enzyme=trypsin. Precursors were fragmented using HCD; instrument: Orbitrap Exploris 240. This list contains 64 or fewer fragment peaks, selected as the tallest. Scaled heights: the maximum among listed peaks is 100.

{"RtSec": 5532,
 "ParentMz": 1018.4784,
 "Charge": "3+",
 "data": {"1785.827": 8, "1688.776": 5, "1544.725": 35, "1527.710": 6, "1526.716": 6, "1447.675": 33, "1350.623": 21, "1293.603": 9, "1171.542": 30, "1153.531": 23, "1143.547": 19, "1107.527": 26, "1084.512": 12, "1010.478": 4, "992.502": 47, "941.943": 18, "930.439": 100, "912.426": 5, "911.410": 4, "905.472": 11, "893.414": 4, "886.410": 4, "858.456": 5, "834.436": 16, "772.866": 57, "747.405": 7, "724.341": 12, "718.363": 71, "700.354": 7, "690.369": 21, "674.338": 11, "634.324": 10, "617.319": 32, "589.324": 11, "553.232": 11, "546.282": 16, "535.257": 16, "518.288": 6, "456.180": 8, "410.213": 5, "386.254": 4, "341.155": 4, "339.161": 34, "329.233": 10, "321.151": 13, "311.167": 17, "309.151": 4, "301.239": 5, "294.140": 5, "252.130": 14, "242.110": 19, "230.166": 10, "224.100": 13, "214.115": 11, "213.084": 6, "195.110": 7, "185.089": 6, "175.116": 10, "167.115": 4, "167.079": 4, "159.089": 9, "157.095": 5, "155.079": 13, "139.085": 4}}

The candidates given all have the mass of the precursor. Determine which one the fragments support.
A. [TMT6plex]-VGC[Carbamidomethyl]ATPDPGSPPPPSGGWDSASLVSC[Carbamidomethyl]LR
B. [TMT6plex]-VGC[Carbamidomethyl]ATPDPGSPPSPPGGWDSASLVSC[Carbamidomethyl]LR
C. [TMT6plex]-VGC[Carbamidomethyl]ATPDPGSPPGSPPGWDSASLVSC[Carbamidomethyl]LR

Answer: C
Looking at matched b and y ions, we get 21 for A, 21 for B and 25 for C.

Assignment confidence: 0.99
Ion assignments:
PG internal 155.079
SP-CO internal 157.095
imm(W) 159.089
SP-H2O internal 167.079
PP-CO internal 167.115
y1 175.116
SP internal 185.089
PP internal 195.110
PD internal 213.084
PGS-H2O internal 224.100
cleaved tag 230.166
PGS internal 242.110
PPG internal 252.130
a1 301.239
y5-NH3 2+ 309.151
b1 329.233
PGSP internal 339.161
PGW internal 341.155
b2 386.254
PGWD internal 456.180
a3 518.288
y4 535.257
b3 546.282
PPGWD internal 553.232
a4 589.324
b4 617.319
y5 634.324
a5 690.369
b5-H2O 700.354
b5 718.363
y13 2+ 724.341
y6 747.405
y14 2+ 772.866
y7 834.436
y17 2+ 893.414
y8 905.472
b7-H2O 912.426
b7 930.439
y18 2+ 941.943
y9 992.502
b9 1084.512
y10 1107.527
a10 1143.547
b10-H2O 1153.531
b10 1171.542
y11 1293.603
y12 1350.623
y13 1447.675
y14-H2O 1526.716
y14-NH3 1527.710
y14 1544.725
y16 1688.776
y17 1785.827